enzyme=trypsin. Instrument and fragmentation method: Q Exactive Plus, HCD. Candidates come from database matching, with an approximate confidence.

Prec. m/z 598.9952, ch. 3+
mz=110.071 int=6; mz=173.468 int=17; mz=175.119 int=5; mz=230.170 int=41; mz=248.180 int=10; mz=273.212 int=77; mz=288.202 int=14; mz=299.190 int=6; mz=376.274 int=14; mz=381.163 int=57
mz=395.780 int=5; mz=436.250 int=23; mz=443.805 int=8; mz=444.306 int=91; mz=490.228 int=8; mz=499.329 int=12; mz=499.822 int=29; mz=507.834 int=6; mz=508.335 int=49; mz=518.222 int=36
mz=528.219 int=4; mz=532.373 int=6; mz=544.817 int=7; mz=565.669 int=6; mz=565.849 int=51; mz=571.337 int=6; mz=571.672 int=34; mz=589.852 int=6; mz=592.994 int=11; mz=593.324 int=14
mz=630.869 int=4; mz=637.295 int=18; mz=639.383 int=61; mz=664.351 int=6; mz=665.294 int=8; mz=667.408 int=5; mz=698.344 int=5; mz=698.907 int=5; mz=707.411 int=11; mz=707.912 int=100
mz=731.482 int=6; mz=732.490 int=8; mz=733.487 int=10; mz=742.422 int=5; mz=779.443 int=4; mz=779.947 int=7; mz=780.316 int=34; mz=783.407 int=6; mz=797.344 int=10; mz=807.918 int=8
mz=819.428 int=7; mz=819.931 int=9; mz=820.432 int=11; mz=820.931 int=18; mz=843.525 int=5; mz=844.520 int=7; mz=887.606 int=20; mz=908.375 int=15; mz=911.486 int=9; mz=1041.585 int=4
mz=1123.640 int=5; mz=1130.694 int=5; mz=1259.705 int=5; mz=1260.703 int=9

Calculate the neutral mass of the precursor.
Multiplying (m/z − 1.00728) by 3 gives a neutral mass of 1793.964 Da.

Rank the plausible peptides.
[+229.1629]-C[+47.9847]HFDQPGK[+229.1629]K[+229.1629] (0.90)

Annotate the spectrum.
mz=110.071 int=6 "immonium H"; mz=173.468 int=17 "?"; mz=175.119 int=5 "?"; mz=230.170 int=41 "whole tag"; mz=248.180 int=10 "?"; mz=273.212 int=77 "?"; mz=288.202 int=14 "?"; mz=299.190 int=6 "?"; mz=376.274 int=14 "y1"; mz=381.163 int=57 "b1"
mz=395.780 int=5 "y3²⁺"; mz=436.250 int=23 "?"; mz=443.805 int=8 "?"; mz=444.306 int=91 "y4²⁺"; mz=490.228 int=8 "a2"; mz=499.329 int=12 "?"; mz=499.822 int=29 "y5-NH3²⁺"; mz=507.834 int=6 "?"; mz=508.335 int=49 "y5²⁺"; mz=518.222 int=36 "b2"
mz=528.219 int=4 "HFDQ internal"; mz=532.373 int=6 "?"; mz=544.817 int=7 "?"; mz=565.669 int=6 "?"; mz=565.849 int=51 "y6²⁺"; mz=571.337 int=6 "?"; mz=571.672 int=34 "?"; mz=589.852 int=6 "?"; mz=592.994 int=11 "p-H2O³⁺"; mz=593.324 int=14 "p-NH3³⁺"
mz=630.869 int=4 "y7-NH3²⁺"; mz=637.295 int=18 "a3"; mz=639.383 int=61 "y7²⁺"; mz=664.351 int=6 "?"; mz=665.294 int=8 "b3"; mz=667.408 int=5 "?"; mz=698.344 int=5 "?"; mz=698.907 int=5 "y8-H2O²⁺"; mz=707.411 int=11 "?"; mz=707.912 int=100 "y8²⁺"
mz=731.482 int=6 "?"; mz=732.490 int=8 "?"; mz=733.487 int=10 "?"; mz=742.422 int=5 "?"; mz=779.443 int=4 "?"; mz=779.947 int=7 "?"; mz=780.316 int=34 "b4"; mz=783.407 int=6 "?"; mz=797.344 int=10 "?"; mz=807.918 int=8 "?"
mz=819.428 int=7 "?"; mz=819.931 int=9 "?"; mz=820.432 int=11 "?"; mz=820.931 int=18 "?"; mz=843.525 int=5 "?"; mz=844.520 int=7 "?"; mz=887.606 int=20 "y4"; mz=908.375 int=15 "b5"; mz=911.486 int=9 "?"; mz=1041.585 int=4 "?"
mz=1123.640 int=5 "?"; mz=1130.694 int=5 "y6"; mz=1259.705 int=5 "?"; mz=1260.703 int=9 "?"

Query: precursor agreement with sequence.
m/z calculated: 598.9974. Resulting error: -3.6 ppm.